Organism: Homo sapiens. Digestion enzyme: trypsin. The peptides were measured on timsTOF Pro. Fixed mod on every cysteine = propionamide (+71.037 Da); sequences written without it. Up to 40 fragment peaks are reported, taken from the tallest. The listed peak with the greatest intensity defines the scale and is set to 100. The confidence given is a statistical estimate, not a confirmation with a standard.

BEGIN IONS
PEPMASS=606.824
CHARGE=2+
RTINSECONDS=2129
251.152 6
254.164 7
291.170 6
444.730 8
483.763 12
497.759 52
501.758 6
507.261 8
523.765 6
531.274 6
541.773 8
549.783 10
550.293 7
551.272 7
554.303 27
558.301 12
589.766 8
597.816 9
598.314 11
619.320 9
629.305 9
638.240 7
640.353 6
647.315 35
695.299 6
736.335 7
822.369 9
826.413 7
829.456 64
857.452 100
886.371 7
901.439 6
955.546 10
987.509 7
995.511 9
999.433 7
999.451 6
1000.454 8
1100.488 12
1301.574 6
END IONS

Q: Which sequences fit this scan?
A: RPEYTPIHLS - secure

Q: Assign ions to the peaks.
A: 857.452 (b7), 829.456 (a7), 497.759 (b8++), 647.315 (b5), 554.303 (b9++), 598.314 (precursor-NH3++), 597.816 (precursor-H2O++), 629.305 (b5-H2O), 619.320 (a5), 254.164 (b2), 251.152 (int. IH)

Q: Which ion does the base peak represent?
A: m/z 857.452 is assigned as b7, that is, the first 7 residues (RPEYTPI), charge 1+.

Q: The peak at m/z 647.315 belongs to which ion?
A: m/z 647.315 corresponds to b5, i.e. the first 5 residues (RPEYT), charge 1+.